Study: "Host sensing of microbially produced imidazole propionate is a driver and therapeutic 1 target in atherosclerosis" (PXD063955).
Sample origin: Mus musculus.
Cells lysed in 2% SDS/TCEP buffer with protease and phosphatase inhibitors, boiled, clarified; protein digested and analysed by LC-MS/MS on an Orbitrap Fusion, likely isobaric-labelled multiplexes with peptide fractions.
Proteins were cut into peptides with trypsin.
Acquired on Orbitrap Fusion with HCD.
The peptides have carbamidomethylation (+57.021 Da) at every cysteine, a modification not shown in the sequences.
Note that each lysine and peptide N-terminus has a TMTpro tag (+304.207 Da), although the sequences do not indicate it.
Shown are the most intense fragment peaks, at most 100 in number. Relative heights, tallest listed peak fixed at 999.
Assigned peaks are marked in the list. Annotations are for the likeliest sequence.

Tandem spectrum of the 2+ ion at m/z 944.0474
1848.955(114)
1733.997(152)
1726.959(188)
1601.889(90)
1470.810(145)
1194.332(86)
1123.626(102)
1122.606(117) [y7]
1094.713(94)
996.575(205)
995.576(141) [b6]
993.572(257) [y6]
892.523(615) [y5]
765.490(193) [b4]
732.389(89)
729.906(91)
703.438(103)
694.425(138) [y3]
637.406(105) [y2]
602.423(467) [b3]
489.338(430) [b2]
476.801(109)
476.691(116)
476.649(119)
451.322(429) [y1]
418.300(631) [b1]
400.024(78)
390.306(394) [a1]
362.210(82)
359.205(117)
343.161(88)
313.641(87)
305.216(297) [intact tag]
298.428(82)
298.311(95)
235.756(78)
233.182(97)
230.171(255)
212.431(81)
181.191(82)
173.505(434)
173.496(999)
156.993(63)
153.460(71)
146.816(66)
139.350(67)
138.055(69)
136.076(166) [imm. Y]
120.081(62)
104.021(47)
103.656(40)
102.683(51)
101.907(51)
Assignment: IALYETPTGWK
Confidence: 0.99
Modified residues: only the fixed ones | Calculated mass: 1886.0799 Da | Precursor mass error: +0.2 ppm | Explained intensity: 46% | Backbone bonds with an ion: 9 of 10 | Protein match: Phosphoglucomutase-1 (Pgm1, Q9D0F9) | Residues whose order the peaks leave open: P7-T8